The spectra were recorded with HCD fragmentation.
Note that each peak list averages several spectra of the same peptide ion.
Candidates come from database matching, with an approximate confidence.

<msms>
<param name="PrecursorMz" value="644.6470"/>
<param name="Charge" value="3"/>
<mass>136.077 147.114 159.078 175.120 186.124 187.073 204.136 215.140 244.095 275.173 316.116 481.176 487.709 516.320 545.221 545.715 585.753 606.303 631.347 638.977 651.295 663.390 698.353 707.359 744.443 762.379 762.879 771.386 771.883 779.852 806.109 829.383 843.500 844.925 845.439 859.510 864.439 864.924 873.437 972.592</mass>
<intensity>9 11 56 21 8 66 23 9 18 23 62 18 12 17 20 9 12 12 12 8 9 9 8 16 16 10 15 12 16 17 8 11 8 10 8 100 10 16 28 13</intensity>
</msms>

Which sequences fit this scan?
DAGFQAFADKVLDAAVAGK with a potassium ion in place of a proton (+37.956 Da); the site is not settled (prob. 0.99)

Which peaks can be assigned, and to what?
y1 (147.114), a2 (159.078), y2-H2O (186.124), b2 (187.073), y2 (204.136), b3 (244.095), y3 (275.173), y6 (516.320), b10 2+ (545.221), b10 2+ M+1 (545.715), b11-H2O 2+ (585.753), y18 3+ (606.303), y7 (631.347), p-NH3 3+ (638.977), b12 2+ (651.295), y14-H2O 2+ (698.353), y14 2+ (707.359), y8 (744.443), y15-H2O 2+ (762.379), y15-NH3 2+ (762.879), y15 2+ (771.386), y15 2+ M+1 (771.883), b15 2+ (779.852), b16 2+ (829.383), y9 (843.500), y16 2+ (844.925), y16 2+ M+1 (845.439), y17-H2O 2+ (864.439), b17 2+ (864.924), y17 2+ (873.437)